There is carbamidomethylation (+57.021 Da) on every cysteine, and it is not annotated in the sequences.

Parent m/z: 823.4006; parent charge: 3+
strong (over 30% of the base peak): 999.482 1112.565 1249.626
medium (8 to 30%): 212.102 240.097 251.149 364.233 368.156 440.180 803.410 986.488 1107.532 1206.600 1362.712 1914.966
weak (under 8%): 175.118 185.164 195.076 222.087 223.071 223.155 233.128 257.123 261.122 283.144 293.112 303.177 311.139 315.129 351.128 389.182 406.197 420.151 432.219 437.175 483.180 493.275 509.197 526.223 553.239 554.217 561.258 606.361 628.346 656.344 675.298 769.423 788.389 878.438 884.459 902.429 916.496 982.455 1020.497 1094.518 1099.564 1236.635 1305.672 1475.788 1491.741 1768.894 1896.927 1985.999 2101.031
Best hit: EQQN(-17.03)AFYEILHLPNLNEEQR [0.50] or EQQ(-17.03)NAFYEILHLPNLNEEQR [0.15] or EQ(-17.03)QNAFYEILHLPNLNEEQR [0.10]
Neutral mass: 2467.180 Da
Ions assigned for the first candidate: y1 = 175.118 | int(PN) = 212.102 | int(LH-CO) = 223.155 | b2-H2O = 240.097 | int(LH) = 251.149 | int(QQ) = 257.123 | int(FY-CO) = 283.144 | int(YE) = 293.112 | y2 = 303.177 | int(FY) = 311.139 | int(ILH) = 364.233 | b3-H2O = 368.156 | int(YEI) = 406.197 | y3 = 432.219 | int(FYE) = 440.180 | b4 = 483.180 | int(EILH) = 493.275 | a5 = 526.223 | b5 = 554.217 | y4 = 561.258 | y5 = 675.298 | y6 = 788.389 | y14++ = 884.459 | y7 = 902.429 | y8-NH3 = 982.455 | y8 = 999.482 | y9 = 1112.565 | y10 = 1249.626 | y11 = 1362.712 | y12 = 1475.788 | y15 = 1914.966 | y16 = 1985.999

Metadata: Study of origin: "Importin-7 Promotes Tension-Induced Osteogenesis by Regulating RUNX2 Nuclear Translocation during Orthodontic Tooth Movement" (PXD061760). Species: Rattus norvegicus. Recorded for this sample: material: bone marrow mesenchymal stem cells (lysate); pull-down: anti-IPO7 antibody; extract: immunoprecipitate. Enzyme used for proteolysis: trypsin. The spectra were recorded on Q Exactive. The software merged each recognised isotope cluster into one peak at charge 1.